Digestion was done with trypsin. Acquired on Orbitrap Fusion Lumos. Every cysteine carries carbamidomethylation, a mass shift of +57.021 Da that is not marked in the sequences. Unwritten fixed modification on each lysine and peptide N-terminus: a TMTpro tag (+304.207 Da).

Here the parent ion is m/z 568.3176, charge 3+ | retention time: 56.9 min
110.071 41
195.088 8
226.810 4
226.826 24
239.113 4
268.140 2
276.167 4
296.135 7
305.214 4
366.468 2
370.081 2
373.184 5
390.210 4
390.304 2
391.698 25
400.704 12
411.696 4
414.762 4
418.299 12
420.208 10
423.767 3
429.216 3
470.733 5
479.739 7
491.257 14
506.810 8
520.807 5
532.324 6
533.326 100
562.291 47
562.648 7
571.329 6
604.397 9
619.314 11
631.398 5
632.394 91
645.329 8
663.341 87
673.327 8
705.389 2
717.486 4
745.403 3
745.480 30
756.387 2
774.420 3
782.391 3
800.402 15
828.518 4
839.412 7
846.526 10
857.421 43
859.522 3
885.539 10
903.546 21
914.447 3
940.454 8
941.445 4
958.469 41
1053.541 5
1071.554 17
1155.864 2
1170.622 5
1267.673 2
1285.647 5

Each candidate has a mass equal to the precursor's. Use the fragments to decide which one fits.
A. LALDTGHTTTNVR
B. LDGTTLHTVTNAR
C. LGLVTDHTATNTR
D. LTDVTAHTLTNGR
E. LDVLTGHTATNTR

Select E (LDVLTGHTATNTR). Match counts for b and y ions: 2 for A, 4 for B, 12 for C, 2 for D and 22 for E.

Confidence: 99%
Labelled peaks: 533.33 = b2, 632.39 = b3, 663.34 = y6, 562.29 = y5, 857.42 = y8, 958.47 = y9, 110.07 = imm(H), 745.48 = b4, 391.70 = y7-H2O^2, 903.55 = b6, 1071.55 = y10, 800.40 = y7, 491.26 = y4, 418.30 = b1, 400.70 = y7^2, 846.53 = b5, 420.21 = y8-H2O^2, 885.54 = b6-H2O, 604.40 = a3, 940.45 = y9-H2O, 195.09 = internal GH, 645.33 = y6-H2O, 839.41 = y8-H2O, 562.65 = parent-NH3^3, 479.74 = y9^2, 296.14 = internal TGH, 571.33 = b8^2, 470.73 = y9-H2O^2, 1285.65 = y12, 520.81 = b7^2, 1170.62 = y11, 373.18 = y3-NH3, 1053.54 = y10-H2O, 828.52 = b5-H2O, 390.21 = y3, 276.17 = y2, 717.49 = a4, 239.11 = internal HT, 305.21 = whole tag, 941.45 = y9-NH3, 782.39 = y7-H2O, 429.22 = y8^2, 705.39 = b11-H2O^2, 390.30 = a1